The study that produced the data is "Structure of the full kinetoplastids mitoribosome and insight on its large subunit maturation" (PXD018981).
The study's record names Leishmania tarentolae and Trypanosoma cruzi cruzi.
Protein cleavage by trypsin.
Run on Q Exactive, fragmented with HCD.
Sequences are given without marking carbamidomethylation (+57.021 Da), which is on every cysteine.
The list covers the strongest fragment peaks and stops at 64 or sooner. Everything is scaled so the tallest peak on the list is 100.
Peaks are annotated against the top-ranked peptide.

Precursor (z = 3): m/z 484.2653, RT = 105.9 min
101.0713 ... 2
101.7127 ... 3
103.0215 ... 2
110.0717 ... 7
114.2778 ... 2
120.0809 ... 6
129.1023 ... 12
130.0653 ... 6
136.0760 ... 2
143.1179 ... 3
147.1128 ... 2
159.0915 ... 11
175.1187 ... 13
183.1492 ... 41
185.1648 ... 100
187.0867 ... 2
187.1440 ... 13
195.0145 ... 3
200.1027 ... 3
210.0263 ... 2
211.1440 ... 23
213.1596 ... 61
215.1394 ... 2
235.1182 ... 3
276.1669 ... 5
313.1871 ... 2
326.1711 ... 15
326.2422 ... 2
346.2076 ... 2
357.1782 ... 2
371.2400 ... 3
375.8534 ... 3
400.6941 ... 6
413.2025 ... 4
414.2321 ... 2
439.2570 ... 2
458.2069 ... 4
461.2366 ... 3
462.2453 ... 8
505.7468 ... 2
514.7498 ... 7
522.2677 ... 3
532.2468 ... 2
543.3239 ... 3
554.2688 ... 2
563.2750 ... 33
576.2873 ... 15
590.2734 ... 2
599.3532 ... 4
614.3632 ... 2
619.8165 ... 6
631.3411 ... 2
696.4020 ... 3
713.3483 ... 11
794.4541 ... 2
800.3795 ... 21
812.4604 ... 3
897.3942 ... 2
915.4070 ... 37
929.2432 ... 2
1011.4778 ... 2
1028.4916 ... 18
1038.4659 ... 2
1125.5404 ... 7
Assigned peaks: 110.0717 -> immonium H, 159.0915 -> immonium W, 175.1187 -> y1, 183.1492 -> internal-LP-CO, 185.1648 -> a2, 211.1440 -> internal-LP, 213.1596 -> b2, 276.1669 -> y2, 326.1711 -> internal-PLD, 326.2422 -> b3, 357.1782 -> y5 2+, 375.8534 -> y9 3+, 400.6941 -> y6 2+, 413.2025 -> internal-PLDS, 439.2570 -> internal-LPLD, 458.2069 -> y7 2+, 462.2453 -> y3, 505.7468 -> y8-H2O 2+, 514.7498 -> y8 2+, 554.2688 -> y9-H2O 2+, 563.2750 -> y9 2+, 576.2873 -> y4, 619.8165 -> y10 2+, 713.3483 -> y5, 800.3795 -> y6, 897.3942 -> y7-H2O, 915.4070 -> y7, 1028.4916 -> y8, 1125.5404 -> y9
Sequences that fit:
* LVLPLDSHNWTR, firm, 99%
Modified residues: none | Precursor mass error: +0.8 ppm | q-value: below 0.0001 | Protein match: Uncharacterized protein (LtaPh_2205300, A0A640KGD8) | Observed mass: 1449.774 Da
Probable co-eluting peptide: TIQALLPTATAPVR (3+, m/z 484.62): 215.1394 -> b2, 371.2400 -> y3, 414.2321 -> b4, 543.3239 -> y5, 614.3632 -> y6, 812.4604 -> y8